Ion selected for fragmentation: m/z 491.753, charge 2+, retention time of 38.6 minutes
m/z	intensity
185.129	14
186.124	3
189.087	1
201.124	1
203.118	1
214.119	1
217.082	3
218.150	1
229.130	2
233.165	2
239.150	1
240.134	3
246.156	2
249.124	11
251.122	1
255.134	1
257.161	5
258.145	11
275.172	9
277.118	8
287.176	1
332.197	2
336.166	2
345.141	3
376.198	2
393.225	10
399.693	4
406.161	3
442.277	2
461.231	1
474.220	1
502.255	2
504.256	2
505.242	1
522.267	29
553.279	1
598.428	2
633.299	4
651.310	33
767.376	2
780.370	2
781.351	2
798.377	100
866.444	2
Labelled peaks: y2 at 246.156, y3 at 393.225, y4 at 522.267, y5 at 651.310, y6 at 798.377, y6^2 at 399.693, b2 at 185.129, b3 at 332.197, y2-17 at 229.130, y3-17 at 376.198, y4-18 at 504.256, y4-17 at 505.242, y5-18 at 633.299, y6-18 at 780.370, y6-17 at 781.351, int FE-28 at 249.124, int FE at 277.118, int FEE at 406.161
Potential peptides:
#1 AIFEEFAR | confident, 99%
Modified residues: none | Formula: C46H67N11O13 | Explained intensity: 78% | Backbone bonds with an ion: 5 of 7 | From protein: Putative complex I protein (CTHT_0052220, G0SDL6) | Residues: 779-786 | Organism: Chaetomium thermophilum | Neutral mass: 981.491 Da

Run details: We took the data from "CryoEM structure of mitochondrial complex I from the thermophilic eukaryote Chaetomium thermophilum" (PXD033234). The sample comes from Thermochaetoides thermophila. Experimental condition: material: purified mitochondrial complex I. Proteolysis was carried out with trypsin. Fragmentation by HCD; spectra measured on Orbitrap Fusion Lumos.